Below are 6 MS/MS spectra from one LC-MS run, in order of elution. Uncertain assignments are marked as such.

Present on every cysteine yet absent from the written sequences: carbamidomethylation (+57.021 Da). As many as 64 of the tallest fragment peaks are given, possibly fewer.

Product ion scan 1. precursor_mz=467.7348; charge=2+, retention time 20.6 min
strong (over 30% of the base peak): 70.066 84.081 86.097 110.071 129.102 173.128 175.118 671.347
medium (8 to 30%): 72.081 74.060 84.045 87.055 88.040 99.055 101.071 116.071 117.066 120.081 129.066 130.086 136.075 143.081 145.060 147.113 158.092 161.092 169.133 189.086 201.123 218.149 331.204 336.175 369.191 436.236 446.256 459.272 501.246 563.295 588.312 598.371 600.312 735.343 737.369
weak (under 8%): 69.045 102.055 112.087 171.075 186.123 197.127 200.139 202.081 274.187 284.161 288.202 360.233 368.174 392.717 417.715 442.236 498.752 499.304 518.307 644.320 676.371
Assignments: no ion series assigned
First choice: not identified
Precursor neutral mass: 933.455 Da

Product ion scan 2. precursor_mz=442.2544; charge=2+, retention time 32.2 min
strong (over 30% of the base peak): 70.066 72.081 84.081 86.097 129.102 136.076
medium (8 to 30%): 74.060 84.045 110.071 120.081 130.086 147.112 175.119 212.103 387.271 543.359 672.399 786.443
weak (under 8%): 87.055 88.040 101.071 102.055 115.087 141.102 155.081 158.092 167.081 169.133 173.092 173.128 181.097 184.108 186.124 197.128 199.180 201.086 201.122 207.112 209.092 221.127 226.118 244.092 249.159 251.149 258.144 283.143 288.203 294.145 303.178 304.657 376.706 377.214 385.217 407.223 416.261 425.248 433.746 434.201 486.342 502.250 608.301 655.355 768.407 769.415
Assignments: no ion series assigned
First choice: no peptide assigned
Precursor neutral mass: 882.494 Da

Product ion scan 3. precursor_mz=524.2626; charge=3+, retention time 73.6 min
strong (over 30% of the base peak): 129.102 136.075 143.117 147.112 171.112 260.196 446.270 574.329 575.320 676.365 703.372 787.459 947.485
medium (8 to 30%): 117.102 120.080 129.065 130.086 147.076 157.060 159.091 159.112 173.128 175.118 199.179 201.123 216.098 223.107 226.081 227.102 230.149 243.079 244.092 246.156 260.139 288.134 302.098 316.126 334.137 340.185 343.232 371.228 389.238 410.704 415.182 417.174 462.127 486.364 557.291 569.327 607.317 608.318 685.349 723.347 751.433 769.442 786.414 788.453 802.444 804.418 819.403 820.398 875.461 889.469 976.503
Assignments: no ion series assigned
First choice: unknown
Precursor neutral mass: 1569.766 Da
Some peaks fit a peptide that may have been co-isolated: TKLPELSVEQSIAR (3+, m/z 524.30): 175.118 -> y1 | 230.149 -> b2 | 246.156 -> y2 | 343.232 -> b3 | 446.270 -> y4 | 569.327 -> b5 | 574.329 -> y5 | 703.372 -> y6 | 769.442 -> b7 | 802.444 -> y7 | 889.469 -> y8

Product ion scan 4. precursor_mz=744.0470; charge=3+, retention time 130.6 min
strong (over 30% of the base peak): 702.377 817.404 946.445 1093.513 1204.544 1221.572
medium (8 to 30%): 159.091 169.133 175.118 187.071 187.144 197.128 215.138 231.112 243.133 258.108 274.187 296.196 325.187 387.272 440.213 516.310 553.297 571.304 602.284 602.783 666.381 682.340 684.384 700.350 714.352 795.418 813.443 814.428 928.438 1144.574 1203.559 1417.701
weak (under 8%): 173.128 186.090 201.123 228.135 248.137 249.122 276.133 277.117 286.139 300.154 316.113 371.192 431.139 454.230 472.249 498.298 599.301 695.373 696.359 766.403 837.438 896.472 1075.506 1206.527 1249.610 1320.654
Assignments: no ion series assigned
First choice: unassigned
Precursor neutral mass: 2229.119 Da

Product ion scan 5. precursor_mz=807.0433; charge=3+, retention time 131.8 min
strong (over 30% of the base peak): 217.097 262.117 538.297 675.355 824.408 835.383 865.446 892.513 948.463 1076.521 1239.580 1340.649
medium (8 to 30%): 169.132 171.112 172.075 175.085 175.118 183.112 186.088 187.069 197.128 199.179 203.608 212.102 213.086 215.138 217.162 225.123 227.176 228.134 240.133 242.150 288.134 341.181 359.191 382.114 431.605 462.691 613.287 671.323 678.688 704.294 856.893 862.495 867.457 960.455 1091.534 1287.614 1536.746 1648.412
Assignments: no ion series assigned
First choice: no peptide assigned
Precursor neutral mass: 2418.108 Da

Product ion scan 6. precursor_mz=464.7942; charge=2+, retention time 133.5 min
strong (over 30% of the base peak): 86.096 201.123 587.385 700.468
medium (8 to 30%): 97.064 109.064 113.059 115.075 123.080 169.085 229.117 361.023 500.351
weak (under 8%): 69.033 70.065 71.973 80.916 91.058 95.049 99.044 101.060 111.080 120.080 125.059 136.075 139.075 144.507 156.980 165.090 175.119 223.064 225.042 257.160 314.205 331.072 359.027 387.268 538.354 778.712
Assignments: 175.119 -> y1 +R | 387.268 -> y3 +LV | 500.351 -> y4 +L | 587.385 -> y5 +S | 700.468 -> y6 +I | 229.117 -> b2 +DL | 257.160 -> y2-NH3 | 201.123 -> a2 | 314.205 -> a3 | 86.096 -> imm(L/I)
First choice: DLISLLVR
How sure: 90%
Close rivals: none
PTMs: none | Precursor neutral mass: 927.574 Da | Residues whose order the peaks leave open: D1-L2, L6-V7

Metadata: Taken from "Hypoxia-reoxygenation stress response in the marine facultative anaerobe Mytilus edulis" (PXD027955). The sample was taken from Mytilus edulis. Sample details: material: digestive gland mitochondria; extract: phosphoprotein enrichment; treatment: normoxic control. Proteins were digested with trypsin. These spectra were measured on Q Exactive.